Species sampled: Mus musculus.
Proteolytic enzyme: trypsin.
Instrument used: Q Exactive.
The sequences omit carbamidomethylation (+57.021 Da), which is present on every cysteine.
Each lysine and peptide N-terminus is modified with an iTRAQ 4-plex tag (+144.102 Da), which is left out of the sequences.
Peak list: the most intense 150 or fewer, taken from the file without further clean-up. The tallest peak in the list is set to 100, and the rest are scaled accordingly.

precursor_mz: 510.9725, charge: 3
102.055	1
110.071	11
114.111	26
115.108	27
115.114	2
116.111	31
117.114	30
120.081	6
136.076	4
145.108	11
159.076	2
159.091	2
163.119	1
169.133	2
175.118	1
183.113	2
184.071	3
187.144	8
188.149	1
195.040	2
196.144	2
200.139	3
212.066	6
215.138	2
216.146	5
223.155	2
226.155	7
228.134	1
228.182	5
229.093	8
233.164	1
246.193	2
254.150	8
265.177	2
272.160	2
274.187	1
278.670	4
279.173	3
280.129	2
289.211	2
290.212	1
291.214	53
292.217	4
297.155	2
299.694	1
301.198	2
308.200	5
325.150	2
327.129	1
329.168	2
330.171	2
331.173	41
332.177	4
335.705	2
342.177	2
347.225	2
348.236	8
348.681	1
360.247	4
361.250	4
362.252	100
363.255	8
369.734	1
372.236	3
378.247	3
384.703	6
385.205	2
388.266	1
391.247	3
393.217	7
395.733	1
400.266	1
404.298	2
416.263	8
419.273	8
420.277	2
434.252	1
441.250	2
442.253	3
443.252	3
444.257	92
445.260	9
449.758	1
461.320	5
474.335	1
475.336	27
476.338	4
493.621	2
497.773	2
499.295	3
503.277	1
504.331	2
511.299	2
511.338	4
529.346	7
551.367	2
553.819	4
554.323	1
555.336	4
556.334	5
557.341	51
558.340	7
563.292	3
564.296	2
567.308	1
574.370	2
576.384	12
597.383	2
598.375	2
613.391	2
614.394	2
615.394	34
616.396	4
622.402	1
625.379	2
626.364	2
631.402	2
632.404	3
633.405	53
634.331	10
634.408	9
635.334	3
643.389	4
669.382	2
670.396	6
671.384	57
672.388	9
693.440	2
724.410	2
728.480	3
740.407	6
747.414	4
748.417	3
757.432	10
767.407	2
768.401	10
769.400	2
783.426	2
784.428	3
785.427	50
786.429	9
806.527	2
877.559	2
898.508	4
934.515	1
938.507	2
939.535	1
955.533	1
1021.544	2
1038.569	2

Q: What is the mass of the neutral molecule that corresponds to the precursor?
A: 1529.896 Da, the result of (m/z minus 1.00728) times 3.

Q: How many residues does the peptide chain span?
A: 12 amino acid residues.

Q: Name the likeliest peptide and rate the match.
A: ADLINNLGTIAK
Probability correct: 99%
Alternatives: none

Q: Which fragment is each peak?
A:
| m/z | ion |
|---|---|
| 362.25 | y2+ |
| 444.26 | b3+ |
| 671.38 | b5+ |
| 291.21 | y1+ |
| 633.41 | y5+ |
| 557.34 | b4+ |
| 785.43 | b6+ |
| 331.17 | b2+ |
| 615.39 | y5-H2O+ |
| 116.11 | reporter |
| 117.11 | reporter |
| 115.11 | reporter |
| 475.34 | y3+ |
| 114.11 | reporter |
| 576.38 | y4+ |
| 145.11 | tag ion |
| 768.40 | b6-NH3+ |
| 757.43 | a6+ |
| 445.26 | b3+ 13C |
| 786.43 | b6+ 13C |
| 634.41 | y5+ 13C |
| 672.39 | b5+ 13C |
| 363.26 | y2+ 13C |
| 187.14 | TI-CO internal |
| 254.15 | LGT-H2O internal |
| 229.09 | NN internal |
| 416.26 | a3+ |
| 558.34 | b4+ 13C |
| 529.35 | a4+ |
| 308.20 | y5-H2O++ |
| 216.15 | b1+ |
| 616.40 | y5-H2O+ 13C |
| 898.51 | b7+ |
| 292.22 | y1+ 13C |
| 643.39 | a5+ |
| 476.34 | y3+ 13C |
| 332.18 | b2+ 13C |
| 200.14 | IN-CO internal |
| 728.48 | y6-H2O+ |
| 1038.57 | b9-H2O+ |
| 159.08 | GT internal |
| 769.40 | b6-NH3+ 13C |
| 215.14 | TI internal |
| 938.51 | b8-NH3+ |
| 342.18 | INN internal |
| 272.16 | LGT internal |
| 115.11 | reporter |
| 955.53 | b8+ |
| 228.13 | IN internal |
| 274.19 | y1-NH3+ |
| 188.15 | TI-CO internal 13C |

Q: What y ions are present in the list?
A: y1, y2, y3, y4 and y5.

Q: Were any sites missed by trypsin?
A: Count: 0.

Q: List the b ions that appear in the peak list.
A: b1, b2, b3, b4, b5, b6, b7 and b8.

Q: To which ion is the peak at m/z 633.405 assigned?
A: The signal at m/z 633.405 is annotated y5+: the last 5 residues (GTIAK), charge 1+.